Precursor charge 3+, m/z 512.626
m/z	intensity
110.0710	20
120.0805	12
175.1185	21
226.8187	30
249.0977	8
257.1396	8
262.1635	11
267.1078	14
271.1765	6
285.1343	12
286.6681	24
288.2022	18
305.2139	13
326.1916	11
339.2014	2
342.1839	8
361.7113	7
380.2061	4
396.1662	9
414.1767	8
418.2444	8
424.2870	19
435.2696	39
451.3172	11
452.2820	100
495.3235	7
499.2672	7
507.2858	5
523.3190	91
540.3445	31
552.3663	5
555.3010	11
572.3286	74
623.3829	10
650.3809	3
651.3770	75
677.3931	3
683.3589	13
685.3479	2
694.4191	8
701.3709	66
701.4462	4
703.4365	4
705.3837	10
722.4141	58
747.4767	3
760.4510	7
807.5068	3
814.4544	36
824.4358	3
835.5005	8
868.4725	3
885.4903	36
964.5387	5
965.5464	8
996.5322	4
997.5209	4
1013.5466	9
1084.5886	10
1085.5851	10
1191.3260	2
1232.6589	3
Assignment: (tmtpro)-FAQALEHFLR - secure
Intensity explained: 84%
Source protein: Adventurous gliding motility protein U (agmU, Q6MMZ1)
Species: Bdellovibrio bacteriovorus
Precursor neutral mass: 1534.856 Da
Explained peaks: imm H at 110.0710; imm F at 120.0805; y1 at 175.1185; internal-EH-H2O at 249.0977; internal-HF-CO at 257.1396; internal-EH at 267.1078; y2-NH3 at 271.1765; internal-HF at 285.1343; y4^2 at 286.6681; y2 at 288.2022; intact tag at 305.2139; y5-H2O^2 at 342.1839; internal-EHF-H2O at 396.1662; internal-EHF at 414.1767; y3-NH3 at 418.2444; a1 at 424.2870; y3 at 435.2696; b1 at 452.2820; a2 at 495.3235; b2 at 523.3190; y4-NH3 at 555.3010; y4 at 572.3286; a3 at 623.3829; b3 at 651.3770; y5-H2O at 683.3589; a4 at 694.4191; y5 at 701.3709; b4-NH3 at 705.3837; b4 at 722.4141; a5 at 807.5068; y6 at 814.4544; b5 at 835.5005; y7-NH3 at 868.4725; y7 at 885.4903; b6 at 964.5387; y8-NH3 at 996.5322; y8 at 1013.5466; y9 at 1084.5886; y9 isotope at 1085.5851

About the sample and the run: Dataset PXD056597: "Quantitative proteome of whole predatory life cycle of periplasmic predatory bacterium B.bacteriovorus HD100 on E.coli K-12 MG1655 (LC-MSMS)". The sample under study is from Bdellovibrio bacteriovorus HD100. The sample: strain: HD100 and K-12 MG1655; material: cell pellet; genotype: wild type; medium: Ca/HEPES buffer. Digestion of the proteins employed trypsin. Acquisition instrument: Orbitrap Fusion Lumos.